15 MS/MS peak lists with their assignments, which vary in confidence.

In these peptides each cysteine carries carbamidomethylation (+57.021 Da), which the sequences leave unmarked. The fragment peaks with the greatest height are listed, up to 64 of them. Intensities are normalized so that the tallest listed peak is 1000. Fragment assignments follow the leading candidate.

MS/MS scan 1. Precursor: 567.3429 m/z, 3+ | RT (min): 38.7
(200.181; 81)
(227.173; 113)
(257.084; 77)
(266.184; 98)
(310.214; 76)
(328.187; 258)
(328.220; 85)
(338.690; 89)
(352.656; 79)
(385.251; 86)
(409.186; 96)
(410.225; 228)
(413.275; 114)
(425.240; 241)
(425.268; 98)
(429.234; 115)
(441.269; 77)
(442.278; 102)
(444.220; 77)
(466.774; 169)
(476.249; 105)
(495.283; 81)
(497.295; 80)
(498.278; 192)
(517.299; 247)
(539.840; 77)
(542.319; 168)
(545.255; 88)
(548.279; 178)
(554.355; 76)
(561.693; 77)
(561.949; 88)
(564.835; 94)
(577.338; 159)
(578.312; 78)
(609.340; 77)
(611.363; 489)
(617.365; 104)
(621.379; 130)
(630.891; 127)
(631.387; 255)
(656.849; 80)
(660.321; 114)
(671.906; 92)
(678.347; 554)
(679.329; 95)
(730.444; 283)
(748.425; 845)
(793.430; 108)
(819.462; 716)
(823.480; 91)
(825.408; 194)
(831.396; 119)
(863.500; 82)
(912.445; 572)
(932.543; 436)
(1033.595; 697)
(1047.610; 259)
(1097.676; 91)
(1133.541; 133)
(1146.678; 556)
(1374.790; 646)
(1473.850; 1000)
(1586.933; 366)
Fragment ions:
* 498.28 = y4
* 611.36 = y5
* 748.43 = y6
* 819.46 = y7
* 932.54 = y8
* 466.77 = y8^2
* 1033.60 = y9
* 517.30 = y9^2
* 1146.68 = y10
* 1374.79 = y12
* 1473.85 = y13
* 1586.93 = y14
* 227.17 = b2
* 441.27 = b4
* 554.36 = b5
* 564.84 = y10-H2O^2
* 621.38 = y11-H2O^2
* 413.28 = a4
* 328.19 = int. LVD
Best hit: ILVDLLTLAHLHVSR (99%)
Modifications: none
Theoretical neutral mass: 1699.0145 Da
Precursor mass error: -4.5 ppm
Cleavages seen: 11 of 14
Protein match: DnaJ heat shock protein family (Hsp40) member C13 (Dnajc13, D4AFX7)
Order not fixed by the main ion series: H12-R15

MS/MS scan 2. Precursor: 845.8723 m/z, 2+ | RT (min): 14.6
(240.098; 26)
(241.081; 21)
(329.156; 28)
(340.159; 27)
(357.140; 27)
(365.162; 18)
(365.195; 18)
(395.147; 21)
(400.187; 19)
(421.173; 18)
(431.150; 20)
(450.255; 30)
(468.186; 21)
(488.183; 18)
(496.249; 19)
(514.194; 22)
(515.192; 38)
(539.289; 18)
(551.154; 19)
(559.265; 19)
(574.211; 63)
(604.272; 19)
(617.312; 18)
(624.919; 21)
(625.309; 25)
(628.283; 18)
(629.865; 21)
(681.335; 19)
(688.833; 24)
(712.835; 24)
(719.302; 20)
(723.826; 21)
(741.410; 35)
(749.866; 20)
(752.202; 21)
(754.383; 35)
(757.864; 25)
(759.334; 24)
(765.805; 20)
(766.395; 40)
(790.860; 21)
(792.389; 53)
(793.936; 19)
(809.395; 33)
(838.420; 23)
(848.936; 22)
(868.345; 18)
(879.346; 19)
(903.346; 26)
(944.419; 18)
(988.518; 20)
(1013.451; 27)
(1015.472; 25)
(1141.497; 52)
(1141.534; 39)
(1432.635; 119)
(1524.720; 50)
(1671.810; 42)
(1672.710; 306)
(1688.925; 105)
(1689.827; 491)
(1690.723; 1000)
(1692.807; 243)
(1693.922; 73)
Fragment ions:
* 766.40 = y6
* 1013.45 = y8
* 1141.50 = y9
* 1432.64 = y12
* 241.08 = b2-H2O
* 1690.72 = p
Best hit: EEGSFQSCSFCKPK (90%)
Modifications: only the fixed ones
Theoretical neutral mass: 1689.7127 Da
Precursor mass error: +10.3 ppm
Cleavages seen: 4 of 13
Protein match: Gremlin-1 (Grem1, O70326)
Order not fixed by the main ion series: G3-F5, S7-C8, S9-K14

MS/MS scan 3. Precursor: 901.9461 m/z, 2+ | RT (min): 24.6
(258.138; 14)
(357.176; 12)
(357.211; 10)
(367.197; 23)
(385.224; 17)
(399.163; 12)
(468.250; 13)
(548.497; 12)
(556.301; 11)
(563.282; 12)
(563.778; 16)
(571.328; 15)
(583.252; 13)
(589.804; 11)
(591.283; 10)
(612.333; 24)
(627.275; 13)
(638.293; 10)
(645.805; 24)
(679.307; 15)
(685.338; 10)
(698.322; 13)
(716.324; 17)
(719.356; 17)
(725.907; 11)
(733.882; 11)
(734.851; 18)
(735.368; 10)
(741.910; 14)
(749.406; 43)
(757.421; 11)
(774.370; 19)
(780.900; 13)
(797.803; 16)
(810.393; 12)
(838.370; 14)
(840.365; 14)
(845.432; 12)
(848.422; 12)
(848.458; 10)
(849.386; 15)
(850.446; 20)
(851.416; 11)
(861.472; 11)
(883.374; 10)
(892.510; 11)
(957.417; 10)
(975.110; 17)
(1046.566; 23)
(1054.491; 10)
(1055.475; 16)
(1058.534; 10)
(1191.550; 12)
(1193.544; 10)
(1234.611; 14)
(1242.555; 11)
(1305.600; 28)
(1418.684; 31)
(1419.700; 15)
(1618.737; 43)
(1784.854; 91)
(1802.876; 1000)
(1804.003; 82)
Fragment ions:
* 367.20 = y3
* 627.28 = y5
* 698.32 = y6
* 1054.49 = y9
* 1191.55 = y10
* 1305.60 = y11
* 1418.68 = y12
* 774.37 = y13^2
* 1618.74 = y14
* 612.33 = b6
* 749.41 = b7
* 848.46 = b8
* 645.81 = b12-NH3^2
* 1802.88 = p
Best hit: LAAELNHVQEAMEGYK (90%)
Modifications: none
Theoretical neutral mass: 1801.8669 Da
Precursor mass error: +6.0 ppm
Cleavages seen: 10 of 15
Protein match: Keratin, type II cuticular Hb5 (Krt85, Q9Z2T6)
Order not fixed by the main ion series: L1-A2, Q9-E10, M12-E13, G14-K16

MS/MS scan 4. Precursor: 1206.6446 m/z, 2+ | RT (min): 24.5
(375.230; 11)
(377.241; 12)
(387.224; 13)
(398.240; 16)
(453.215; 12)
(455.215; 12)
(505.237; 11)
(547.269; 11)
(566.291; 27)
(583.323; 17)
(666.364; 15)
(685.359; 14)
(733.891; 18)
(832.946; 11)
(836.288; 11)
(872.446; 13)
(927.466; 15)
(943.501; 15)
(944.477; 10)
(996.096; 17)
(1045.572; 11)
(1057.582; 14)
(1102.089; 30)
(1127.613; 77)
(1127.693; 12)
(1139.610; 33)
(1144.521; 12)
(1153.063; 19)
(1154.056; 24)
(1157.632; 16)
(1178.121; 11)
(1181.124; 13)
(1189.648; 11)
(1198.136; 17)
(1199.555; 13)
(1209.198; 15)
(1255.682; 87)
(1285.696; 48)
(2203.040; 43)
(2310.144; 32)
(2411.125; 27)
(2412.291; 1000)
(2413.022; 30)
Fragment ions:
* 375.23 = y3
* 1127.61 = y10
* 1255.68 = y11
* 1057.58 = y20^2
* 1178.12 = y22^2
* 398.24 = b4
* 583.32 = b6
* 872.45 = b9
* 943.50 = b10
* 1157.63 = b12
* 1285.70 = b13
* 566.29 = b6-NH3
* 666.36 = b7-H2O
* 1139.61 = b12-H2O
* 1198.14 = p-NH3^2
* 2412.29 = p
* 387.22 = int. TATI
Best hit: GLQVGQTSTATIQPSQQAQIVTR (90%)
Modifications: none
Theoretical neutral mass: 2411.2769 Da
Precursor mass error: -0.9 ppm
Cleavages seen: 9 of 22
Protein match: TOX high mobility group box family member 4 (Tox4, Q8BU11)
Order not fixed by the main ion series: L2-Q3, G5-Q6, T7-T9, T11-I12, P14-I20, V21-R23

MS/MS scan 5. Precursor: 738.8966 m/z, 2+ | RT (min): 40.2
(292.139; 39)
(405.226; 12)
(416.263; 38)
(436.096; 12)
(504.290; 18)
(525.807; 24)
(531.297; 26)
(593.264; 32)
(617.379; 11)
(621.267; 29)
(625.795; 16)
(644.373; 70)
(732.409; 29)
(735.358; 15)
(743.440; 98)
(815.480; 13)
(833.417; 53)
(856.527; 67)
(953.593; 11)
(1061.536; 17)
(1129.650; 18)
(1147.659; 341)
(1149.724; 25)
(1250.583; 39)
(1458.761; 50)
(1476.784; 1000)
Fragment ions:
* 621.27 = y5
* 833.42 = y7
* 531.30 = b5
* 644.37 = b6
* 743.44 = b7
* 856.53 = b8
Best hit: TRSSVIVLQSACR (90%)
Modifications: only the fixed ones
Theoretical neutral mass: 1475.7878 Da
Precursor mass error: -6.2 ppm
Cleavages seen: 4 of 12
Protein match: Abnormal spindle-like microcephaly-associated protein homolog (Aspm, Q8CJ27)
Order not fixed by the main ion series: T1-V5, Q9-R13

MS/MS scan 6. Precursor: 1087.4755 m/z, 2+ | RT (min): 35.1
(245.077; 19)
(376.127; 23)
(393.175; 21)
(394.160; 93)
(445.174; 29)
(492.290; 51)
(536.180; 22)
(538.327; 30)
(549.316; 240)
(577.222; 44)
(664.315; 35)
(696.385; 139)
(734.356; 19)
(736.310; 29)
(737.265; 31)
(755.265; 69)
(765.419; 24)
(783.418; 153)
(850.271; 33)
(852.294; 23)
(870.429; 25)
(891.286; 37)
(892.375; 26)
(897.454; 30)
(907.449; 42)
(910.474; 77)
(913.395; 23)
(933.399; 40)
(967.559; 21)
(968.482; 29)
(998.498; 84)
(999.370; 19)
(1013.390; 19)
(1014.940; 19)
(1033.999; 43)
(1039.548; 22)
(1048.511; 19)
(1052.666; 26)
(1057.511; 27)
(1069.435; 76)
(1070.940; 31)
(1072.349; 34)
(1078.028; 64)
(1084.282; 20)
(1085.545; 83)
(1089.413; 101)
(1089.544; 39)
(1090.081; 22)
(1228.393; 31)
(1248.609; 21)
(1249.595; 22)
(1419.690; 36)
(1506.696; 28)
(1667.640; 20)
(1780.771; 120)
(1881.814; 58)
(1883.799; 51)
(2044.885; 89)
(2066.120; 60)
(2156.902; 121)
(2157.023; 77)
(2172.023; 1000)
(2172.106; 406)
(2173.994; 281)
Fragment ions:
* 492.29 = y4
* 549.32 = y5
* 696.39 = y6
* 783.42 = y7
* 998.50 = y9
* 1085.55 = y10
* 1248.61 = y11
* 1419.69 = y13
* 1506.70 = y14
* 1780.77 = y16
* 1881.81 = y17
* 2044.89 = y18
* 394.16 = b3
* 755.27 = b6
* 1089.41 = b9
* 765.42 = y7-H2O
* 536.18 = b4-H2O
* 737.27 = b6-H2O
* 1072.35 = b9-NH3
* 376.13 = int. TCN
Best hit: (ac)-SYTCNSGNYSSQSFGGFLR (99%)
Modifications: acetylation on the N-terminus
Theoretical neutral mass: 2172.9171 Da
Precursor mass error: +8.9 ppm
Cleavages seen: 12 of 18
Protein match: Keratin-associated protein 15-1 (Krtap15-1, Q9QZU5)
Order not fixed by the main ion series: C4-N5, G7-N8, S11-Q12, G16-R19

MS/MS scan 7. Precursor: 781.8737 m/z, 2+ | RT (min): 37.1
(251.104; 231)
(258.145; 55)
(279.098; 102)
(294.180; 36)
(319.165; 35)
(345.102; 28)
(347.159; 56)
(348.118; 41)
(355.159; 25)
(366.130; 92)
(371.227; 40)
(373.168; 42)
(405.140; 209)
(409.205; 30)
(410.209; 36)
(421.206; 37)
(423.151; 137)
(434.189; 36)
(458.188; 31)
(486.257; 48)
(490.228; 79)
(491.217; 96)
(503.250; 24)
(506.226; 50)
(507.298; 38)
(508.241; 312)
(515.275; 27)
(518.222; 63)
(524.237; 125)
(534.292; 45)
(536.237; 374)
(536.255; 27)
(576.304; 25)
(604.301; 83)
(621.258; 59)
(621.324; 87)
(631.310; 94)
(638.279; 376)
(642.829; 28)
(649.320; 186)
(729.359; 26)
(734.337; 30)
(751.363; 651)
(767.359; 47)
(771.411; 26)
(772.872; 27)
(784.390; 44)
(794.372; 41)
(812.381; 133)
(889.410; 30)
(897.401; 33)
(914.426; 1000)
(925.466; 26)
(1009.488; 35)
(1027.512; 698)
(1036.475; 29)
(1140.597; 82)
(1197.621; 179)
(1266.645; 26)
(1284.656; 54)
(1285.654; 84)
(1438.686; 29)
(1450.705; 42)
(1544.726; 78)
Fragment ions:
* 294.18 = y2
* 409.21 = y3
* 524.24 = y4
* 638.28 = y5
* 751.36 = y6
* 914.43 = y7
* 1027.51 = y8
* 1140.60 = y9
* 1197.62 = y10
* 1284.66 = y11
* 642.83 = y11^2
* 279.10 = b2
* 366.13 = b3
* 423.15 = b4
* 536.24 = b5
* 649.32 = b6
* 812.38 = b7
* 925.47 = b8
* 506.23 = y4-H2O
* 621.26 = y5-NH3
* 734.34 = y6-NH3
* 897.40 = y7-NH3
* 1009.49 = y8-H2O
* 1266.65 = y11-H2O
* 348.12 = b3-H2O
* 405.14 = b4-H2O
* 518.22 = b5-H2O
* 631.31 = b6-H2O
* 794.37 = b7-H2O
* 251.10 = a2
* 508.24 = a5
* 621.32 = a6
* 784.39 = a7
* 772.87 = p-H2O^2
* 258.15 = int. SGL
* 345.10 = int. NDD
* 371.23 = int. SGLL
* 421.21 = int. YSGL
* 458.19 = int. LNDD
* 1285.65 = y11 isotope
Best hit: DYSGLLYLNDDFK (99%)
Modifications: none
Theoretical neutral mass: 1561.7300 Da
Precursor mass error: +1.8 ppm
Cleavages seen: 10 of 12
Protein match: Prolyl 3-hydroxylase 3 (P3h3, Q8CG70)
Order not fixed by the main ion series: D1-Y2, F12-K13

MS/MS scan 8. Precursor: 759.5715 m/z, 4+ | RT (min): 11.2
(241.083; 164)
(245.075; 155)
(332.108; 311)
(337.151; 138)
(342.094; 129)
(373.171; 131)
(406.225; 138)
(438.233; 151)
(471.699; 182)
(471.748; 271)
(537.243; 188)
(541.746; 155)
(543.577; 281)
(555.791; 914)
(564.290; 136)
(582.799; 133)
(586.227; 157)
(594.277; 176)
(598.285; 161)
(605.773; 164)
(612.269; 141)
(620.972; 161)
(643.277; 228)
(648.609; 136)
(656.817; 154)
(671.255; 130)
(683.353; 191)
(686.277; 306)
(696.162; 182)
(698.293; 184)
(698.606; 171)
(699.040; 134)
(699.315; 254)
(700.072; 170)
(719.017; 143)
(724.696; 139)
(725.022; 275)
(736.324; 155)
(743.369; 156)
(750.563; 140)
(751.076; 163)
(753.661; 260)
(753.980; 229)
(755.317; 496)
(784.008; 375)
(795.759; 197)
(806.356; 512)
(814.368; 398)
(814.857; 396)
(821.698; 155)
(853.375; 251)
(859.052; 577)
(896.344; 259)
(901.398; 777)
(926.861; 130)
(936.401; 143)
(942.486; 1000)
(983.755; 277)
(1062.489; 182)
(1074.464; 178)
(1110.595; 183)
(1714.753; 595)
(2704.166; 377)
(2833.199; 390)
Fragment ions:
* 699.32 = y13^2
* 814.37 = y15^2
* 1714.75 = y16
* 901.40 = y17^2
* 859.05 = y23^3
* 2704.17 = y24
* 2833.20 = y25
* 332.11 = b3
* 1074.46 = b9
* 755.32 = b13^2
* 936.40 = y9-NH3
* 671.26 = b6-NH3
Best hit: SDEENLKEECSSTESTQQEHEDAPGAK (90%)
Modifications: only the fixed ones
Theoretical neutral mass: 3034.2582 Da
Precursor mass error: -0.4 ppm
Cleavages seen: 9 of 26
Protein match: Pleckstrin homology-like domain family B member 1 (Phldb1, Q6PDH0)
Order not fixed by the main ion series: S1-D2, N5-E9, S15-K27

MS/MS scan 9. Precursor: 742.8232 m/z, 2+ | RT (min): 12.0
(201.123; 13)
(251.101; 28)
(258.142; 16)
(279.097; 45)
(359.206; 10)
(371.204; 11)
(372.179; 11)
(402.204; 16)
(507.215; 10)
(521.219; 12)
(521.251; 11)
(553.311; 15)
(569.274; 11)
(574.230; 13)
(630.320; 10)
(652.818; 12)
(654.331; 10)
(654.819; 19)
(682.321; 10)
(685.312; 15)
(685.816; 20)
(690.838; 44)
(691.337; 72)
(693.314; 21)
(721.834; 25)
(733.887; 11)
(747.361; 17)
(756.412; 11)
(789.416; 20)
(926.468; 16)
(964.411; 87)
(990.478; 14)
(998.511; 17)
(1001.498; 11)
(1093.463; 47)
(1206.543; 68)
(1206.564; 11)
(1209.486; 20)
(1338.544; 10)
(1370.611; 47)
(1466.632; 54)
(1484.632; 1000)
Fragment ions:
* 747.36 = y6
* 964.41 = y8
* 1093.46 = y9
* 1206.54 = y10
* 685.31 = y11^2
* 279.10 = b2
* 521.22 = b4
* 1209.49 = b10
* 1338.54 = b11
* 258.14 = y2-H2O
* 251.10 = a2
* 1484.63 = p
* 685.82 = y11^2 isotope
Best hit: DYLEGCGREEEK (99%)
Modifications: only the fixed ones
Theoretical neutral mass: 1483.6249 Da
Precursor mass error: +4.7 ppm
Cleavages seen: 7 of 11
Protein match: Phostensin (Ppp1r18, Q8BQ30)
Order not fixed by the main ion series: G5-C6, G7-E10

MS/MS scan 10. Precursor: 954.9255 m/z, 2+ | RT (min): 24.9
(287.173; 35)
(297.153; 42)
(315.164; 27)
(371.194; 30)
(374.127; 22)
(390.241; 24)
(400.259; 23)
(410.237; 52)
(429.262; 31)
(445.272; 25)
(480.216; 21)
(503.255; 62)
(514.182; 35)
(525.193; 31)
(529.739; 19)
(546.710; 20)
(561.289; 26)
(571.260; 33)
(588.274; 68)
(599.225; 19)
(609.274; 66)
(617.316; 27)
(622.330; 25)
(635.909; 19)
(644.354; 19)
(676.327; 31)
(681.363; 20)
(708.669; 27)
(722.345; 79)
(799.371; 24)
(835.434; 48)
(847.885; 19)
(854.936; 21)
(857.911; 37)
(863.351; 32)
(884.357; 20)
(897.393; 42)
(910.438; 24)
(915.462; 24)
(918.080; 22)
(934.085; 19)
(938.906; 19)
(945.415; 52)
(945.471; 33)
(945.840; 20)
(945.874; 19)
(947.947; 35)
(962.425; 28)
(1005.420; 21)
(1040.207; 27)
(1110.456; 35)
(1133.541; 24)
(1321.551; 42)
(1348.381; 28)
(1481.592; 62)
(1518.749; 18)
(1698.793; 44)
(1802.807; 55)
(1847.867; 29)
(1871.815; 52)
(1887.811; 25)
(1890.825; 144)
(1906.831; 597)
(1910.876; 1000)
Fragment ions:
* 884.36 = y7
* 1110.46 = y9
* 1321.55 = y11
* 1481.59 = y12
* 315.16 = b3
* 588.27 = b5
* 799.37 = b7
* 297.15 = b3-H2O
* 410.24 = b4-H2O
* 571.26 = b5-NH3
* 287.17 = a3
Best hit: NVTLCPNPEDTCDFAR (90%)
Modifications: only the fixed ones
Theoretical neutral mass: 1907.8142 Da
Precursor mass error: +11.6 ppm
Cleavages seen: 5 of 15
Protein match: Mitotic checkpoint serine/threonine-protein kinase BUB1 beta (Bub1b, Q9Z1S0)
Order not fixed by the main ion series: N1-T3, P6-N7, P8-E9, D10-R16

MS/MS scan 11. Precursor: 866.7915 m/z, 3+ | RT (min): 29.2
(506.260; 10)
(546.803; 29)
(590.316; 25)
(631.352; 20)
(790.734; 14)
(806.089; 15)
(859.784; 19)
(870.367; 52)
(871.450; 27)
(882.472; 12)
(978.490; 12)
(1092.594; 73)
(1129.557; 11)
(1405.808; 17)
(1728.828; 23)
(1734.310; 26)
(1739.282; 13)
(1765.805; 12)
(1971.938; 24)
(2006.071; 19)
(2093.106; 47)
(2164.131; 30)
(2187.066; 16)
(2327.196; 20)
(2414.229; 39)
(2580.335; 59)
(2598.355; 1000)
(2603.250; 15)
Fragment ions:
* 631.35 = y5
* 1092.59 = y9
* 546.80 = y9^2
* 590.32 = y10^2
* 1405.81 = y12
* 2006.07 = y17
* 2093.11 = y18
* 2164.13 = y19
* 2327.20 = y20
* 2414.23 = y21
* 506.26 = b5
* 2598.36 = p
Best hit: ALSYASLDKEDLLSPINHNTLQR (90%)
Modifications: none
Theoretical neutral mass: 2597.3449 Da
Precursor mass error: +3.0 ppm
Cleavages seen: 9 of 22
Protein match: Rapamycin-insensitive companion of mTOR (Rictor, Q6QI06)
Order not fixed by the main ion series: A1-L2, L7-D11, P15-H18, N19-R23

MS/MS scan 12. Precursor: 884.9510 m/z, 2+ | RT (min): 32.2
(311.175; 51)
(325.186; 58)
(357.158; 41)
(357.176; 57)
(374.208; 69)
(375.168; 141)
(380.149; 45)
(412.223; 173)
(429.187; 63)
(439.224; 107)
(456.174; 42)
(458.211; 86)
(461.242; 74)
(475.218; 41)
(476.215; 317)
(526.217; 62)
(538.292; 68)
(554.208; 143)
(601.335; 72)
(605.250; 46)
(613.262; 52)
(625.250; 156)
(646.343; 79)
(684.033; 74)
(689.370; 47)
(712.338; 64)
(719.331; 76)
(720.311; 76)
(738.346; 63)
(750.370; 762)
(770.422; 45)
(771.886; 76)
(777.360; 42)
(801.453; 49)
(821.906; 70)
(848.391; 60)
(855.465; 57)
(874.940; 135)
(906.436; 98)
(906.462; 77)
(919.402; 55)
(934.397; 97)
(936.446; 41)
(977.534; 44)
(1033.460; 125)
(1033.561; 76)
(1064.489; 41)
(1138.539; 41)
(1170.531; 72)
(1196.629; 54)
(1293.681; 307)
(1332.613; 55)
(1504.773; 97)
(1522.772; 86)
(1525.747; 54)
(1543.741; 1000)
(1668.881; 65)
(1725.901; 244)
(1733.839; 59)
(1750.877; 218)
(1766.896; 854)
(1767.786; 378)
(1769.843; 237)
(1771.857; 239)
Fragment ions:
* 439.22 = y3
* 538.29 = y4
* 750.37 = y6
* 1033.56 = y9
* 1196.63 = y10
* 1293.68 = y11
* 1522.77 = y13
* 375.17 = b3
* 476.22 = b4
* 906.44 = b8
* 1504.77 = y13-H2O
* 311.18 = b3-CH4SO
* 357.16 = b3-H2O
* 412.22 = b4-CH4SO
* 458.21 = b4-H2O
* 475.22 = int. PDVY
Best hit: M(ox)VQTPYGIIPDVYEK (99%)
Modifications: oxidation on M1
Theoretical neutral mass: 1767.8753 Da
Precursor mass error: +6.8 ppm
Cleavages seen: 9 of 14
Protein match: Dual specificity protein phosphatase 14 (Dusp14, Q9JLY7)
Order not fixed by the main ion series: M1-V2, G7-I8, P10-D11, Y13-K15

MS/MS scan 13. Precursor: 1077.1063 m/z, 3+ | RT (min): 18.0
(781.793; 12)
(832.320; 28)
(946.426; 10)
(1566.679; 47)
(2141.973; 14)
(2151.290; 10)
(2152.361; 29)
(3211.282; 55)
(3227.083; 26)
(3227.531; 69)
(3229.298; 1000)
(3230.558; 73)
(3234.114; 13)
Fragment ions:
* 1566.68 = y14
* 781.79 = b14^2
* 832.32 = b15^2
* 946.43 = y17-NH3^2
* 3229.30 = p
Best hit: SCCHDGQSTGCALQTPQGQGCGSSPCLYR (60%); alternatively none of these (40%)

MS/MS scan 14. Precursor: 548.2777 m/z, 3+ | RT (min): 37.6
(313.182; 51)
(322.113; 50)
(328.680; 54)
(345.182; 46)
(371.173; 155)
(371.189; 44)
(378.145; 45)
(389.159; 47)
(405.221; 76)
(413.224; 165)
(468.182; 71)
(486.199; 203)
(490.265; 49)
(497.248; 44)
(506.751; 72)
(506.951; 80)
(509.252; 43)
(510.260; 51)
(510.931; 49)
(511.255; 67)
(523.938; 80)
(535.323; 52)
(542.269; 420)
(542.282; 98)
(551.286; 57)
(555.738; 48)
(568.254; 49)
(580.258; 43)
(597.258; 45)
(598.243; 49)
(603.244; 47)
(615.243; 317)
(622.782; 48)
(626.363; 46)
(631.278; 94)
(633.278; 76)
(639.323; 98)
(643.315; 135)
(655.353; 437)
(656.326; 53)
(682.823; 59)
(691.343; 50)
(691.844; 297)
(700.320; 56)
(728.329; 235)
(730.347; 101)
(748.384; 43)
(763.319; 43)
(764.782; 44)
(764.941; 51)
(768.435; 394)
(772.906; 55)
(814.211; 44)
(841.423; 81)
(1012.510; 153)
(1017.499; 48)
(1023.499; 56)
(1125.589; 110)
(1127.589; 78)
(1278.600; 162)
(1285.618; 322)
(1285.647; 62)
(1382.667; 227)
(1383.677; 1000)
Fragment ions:
* 413.22 = y3
* 542.27 = y4
* 655.35 = y5
* 768.44 = y6
* 1012.51 = y8
* 506.75 = y8^2
* 1125.59 = y9
* 1285.62 = y10
* 643.32 = y10^2
* 1382.67 = y11
* 691.84 = y11^2
* 542.28 = p-H2O^3
* 371.17 = int. PCL
* 486.20 = int. PCLD
* 615.24 = int. PCLDE
* 728.33 = int. PCLDEL
Best hit: IFPCLDELLETHR (99%)
Modifications: only the fixed ones
Theoretical neutral mass: 1641.8185 Da
Precursor mass error: -4.4 ppm
Cleavages seen: 8 of 12
Protein match: Rho guanine nucleotide exchange factor 28 (Arhgef28, P97433)
Order not fixed by the main ion series: I1-F2, D6-E7, T11-R13

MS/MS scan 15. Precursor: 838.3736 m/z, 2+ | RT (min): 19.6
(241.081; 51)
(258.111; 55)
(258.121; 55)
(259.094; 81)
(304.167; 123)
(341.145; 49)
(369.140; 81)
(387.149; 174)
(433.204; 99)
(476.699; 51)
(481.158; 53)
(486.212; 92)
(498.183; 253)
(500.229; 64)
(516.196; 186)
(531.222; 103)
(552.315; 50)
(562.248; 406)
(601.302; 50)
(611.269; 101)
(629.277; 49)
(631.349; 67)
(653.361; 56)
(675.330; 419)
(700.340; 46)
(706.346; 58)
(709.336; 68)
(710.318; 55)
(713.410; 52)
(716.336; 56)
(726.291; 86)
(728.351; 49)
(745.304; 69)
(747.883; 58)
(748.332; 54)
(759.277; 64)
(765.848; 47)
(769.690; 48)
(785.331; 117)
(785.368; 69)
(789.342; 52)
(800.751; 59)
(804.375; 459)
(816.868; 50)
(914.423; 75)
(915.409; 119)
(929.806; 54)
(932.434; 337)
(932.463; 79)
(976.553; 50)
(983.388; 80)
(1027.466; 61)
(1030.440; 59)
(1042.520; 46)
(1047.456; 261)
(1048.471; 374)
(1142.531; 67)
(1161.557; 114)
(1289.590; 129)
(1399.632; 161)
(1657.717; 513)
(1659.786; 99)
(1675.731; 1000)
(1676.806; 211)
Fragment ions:
* 304.17 = y2
* 433.20 = y3
* 562.25 = y4
* 675.33 = y5
* 804.38 = y6
* 932.43 = y7
* 1047.46 = y8
* 1289.59 = y10
* 709.34 = y11^2
* 259.09 = b2
* 387.15 = b3
* 516.20 = b4
* 629.28 = b5
* 914.42 = y7-H2O
* 915.41 = y7-NH3
* 1030.44 = y8-NH3
* 1142.53 = y9-H2O
* 1399.63 = y11-H2O
* 241.08 = b2-H2O
* 369.14 = b3-H2O
* 498.18 = b4-H2O
* 611.27 = b5-H2O
* 726.29 = b6-H2O
* 983.39 = b8-H2O
* 1675.73 = p
* 258.11 = int. EQ
Best hit: EEQELDQELEEER (99%)
Modifications: none
Theoretical neutral mass: 1674.7221 Da
Precursor mass error: +6.3 ppm
Cleavages seen: 10 of 12
Protein match: Trichohyalin (Tchh, A0A0B4J1F9)
Order not fixed by the main ion series: E12-R13

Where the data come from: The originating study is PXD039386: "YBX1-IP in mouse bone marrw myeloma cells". The sample was prepared from Mus musculus. Proteins interacting with YBX1 were immunoprecipitated from total lysate of mouse bone marrow myeloma cells using a YBX1 antibody and identified by mass spectrometry. Cell lysis, YBX1 immunoprecipitation, SDS-PAGE, in-gel reduction (DTT), alkylation (iodoacetamide) and trypsin digestion, peptide extraction with acetonitrile/formic acid; LC-MS/MS on Q Exactive HF. Sample conditions: material: bone marrow myeloma cells; treatment: immunoprecipitation with anti-YBX1 antibody; extract: YBX1 immunoprecipitate, in-gel trypsin digest. Proteolysis: trypsin. Recorded with CID fragmentation (instrument: Q Exactive HF).